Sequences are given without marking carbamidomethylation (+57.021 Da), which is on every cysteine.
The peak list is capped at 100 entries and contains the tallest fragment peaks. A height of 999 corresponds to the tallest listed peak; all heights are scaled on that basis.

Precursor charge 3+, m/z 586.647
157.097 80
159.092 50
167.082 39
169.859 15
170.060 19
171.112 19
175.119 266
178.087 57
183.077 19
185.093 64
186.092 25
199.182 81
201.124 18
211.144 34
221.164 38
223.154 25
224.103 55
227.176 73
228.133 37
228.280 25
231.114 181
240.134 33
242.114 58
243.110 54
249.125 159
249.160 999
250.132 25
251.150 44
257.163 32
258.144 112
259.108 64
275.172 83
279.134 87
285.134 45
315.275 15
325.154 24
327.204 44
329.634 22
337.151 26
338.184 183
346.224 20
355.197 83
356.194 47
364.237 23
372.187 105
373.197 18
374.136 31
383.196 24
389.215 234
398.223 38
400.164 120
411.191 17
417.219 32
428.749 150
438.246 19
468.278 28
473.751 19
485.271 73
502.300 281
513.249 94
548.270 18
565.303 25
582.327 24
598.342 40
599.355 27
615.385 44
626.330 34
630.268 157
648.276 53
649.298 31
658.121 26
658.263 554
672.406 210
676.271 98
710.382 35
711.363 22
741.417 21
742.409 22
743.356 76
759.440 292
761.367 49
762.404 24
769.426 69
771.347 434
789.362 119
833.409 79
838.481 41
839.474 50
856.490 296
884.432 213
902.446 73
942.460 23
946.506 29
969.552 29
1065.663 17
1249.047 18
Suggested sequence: EFDFHLLPSGIINQK, probability 0.99
Modified residues: none; Formula: C82H124N20O23; Calculated monoisotopic mass: 1756.9148 Da; Matched intensity: 61%; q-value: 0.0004; Organism: Bombyx mori
Peak assignments:
275.17	y(2)
389.22	y(3)
502.30	y(4)
615.39	y(5)
672.41	y(6)
759.44	y(7)
856.49	y(8)
428.75	y(8)(2+)
741.42	y(13)(2+)
676.27	b(5)
789.36	b(6)
902.45	b(7)
257.16	y(2)-H2O
258.14	y(2)-NH3
372.19	y(3)-NH3
485.27	y(4)-NH3
742.41	y(7)-NH3
838.48	y(8)-H2O
259.11	b(2)-H2O
374.14	b(3)-H2O
658.26	b(5)-H2O
329.63	b(5)-H2O(2+)
771.35	b(6)-H2O
884.43	b(7)-H2O
249.13	a(2)
648.28	a(5)
761.37	a(6)
157.10	internal PS-CO
167.08	internal PS-H2O
171.11	internal GI
185.09	internal PS
199.18	internal LL-CO
211.14	internal LP
223.15	internal HL-CO
224.10	internal PSG-H2O
227.18	internal LL
242.11	internal PSG
243.11	internal NQ
251.15	internal HL
285.13	internal FH
355.20	internal LPSG
356.19	internal INQ
364.24	internal HLL
398.22	internal FHL
400.16	internal DFH
513.25	internal DFHL
582.33	internal PSGIIN

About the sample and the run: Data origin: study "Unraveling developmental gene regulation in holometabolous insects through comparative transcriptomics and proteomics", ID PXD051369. Sample species: Bombyx mori. The sample: material: whole animal; time: pupa, day 3 post-pupation; stage: pupa. For digestion, trypsin was used. The measurements used Orbitrap Exploris 480 as the mass spectrometer and HCD for fragmentation.